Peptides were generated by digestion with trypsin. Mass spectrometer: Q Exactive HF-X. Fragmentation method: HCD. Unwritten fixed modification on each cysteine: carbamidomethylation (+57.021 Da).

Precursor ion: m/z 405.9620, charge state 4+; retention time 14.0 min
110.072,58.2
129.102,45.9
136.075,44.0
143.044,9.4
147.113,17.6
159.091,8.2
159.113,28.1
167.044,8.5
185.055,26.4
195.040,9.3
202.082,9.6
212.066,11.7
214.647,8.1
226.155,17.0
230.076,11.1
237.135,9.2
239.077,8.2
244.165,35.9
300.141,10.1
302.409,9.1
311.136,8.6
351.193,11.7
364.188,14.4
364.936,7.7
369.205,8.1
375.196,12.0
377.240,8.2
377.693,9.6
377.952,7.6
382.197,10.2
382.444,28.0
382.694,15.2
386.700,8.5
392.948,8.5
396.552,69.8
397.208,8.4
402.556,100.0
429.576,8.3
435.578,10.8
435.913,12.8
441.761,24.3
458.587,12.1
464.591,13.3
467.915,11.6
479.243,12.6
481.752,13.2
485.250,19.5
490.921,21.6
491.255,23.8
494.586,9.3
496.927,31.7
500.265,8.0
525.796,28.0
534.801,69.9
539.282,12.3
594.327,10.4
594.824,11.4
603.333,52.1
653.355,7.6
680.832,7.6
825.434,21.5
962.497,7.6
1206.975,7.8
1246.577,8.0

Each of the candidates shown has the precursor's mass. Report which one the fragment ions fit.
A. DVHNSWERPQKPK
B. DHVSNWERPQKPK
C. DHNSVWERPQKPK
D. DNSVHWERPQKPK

Result: D, DNSVHWERPQKPK. The matched b and y ions number 5 for A, 5 for B, 5 for C and 10 for D.

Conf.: 99%
Assigned peaks: 147.113: y(1)+; 244.165: y(2)+; 377.240: y(6)++; 441.761: y(7)++; 534.801: y(8)++; 603.333: y(9)++; 402.556: y(9)+++; 435.578: y(10)+++; 464.591: y(11)+++; 230.076: b(2)+; 129.102: y(1)-H2O+; 226.155: y(2)-H2O+; 525.796: y(8)-H2O++; 594.327: y(9)-H2O++; 212.066: b(2)-H2O+; 202.082: a(2)+; 237.135: int. VH; 110.072: Imm-H; 159.091: Imm-W; 435.913: y(10)+++ 13C; 594.824: y(9)-H2O++ 13C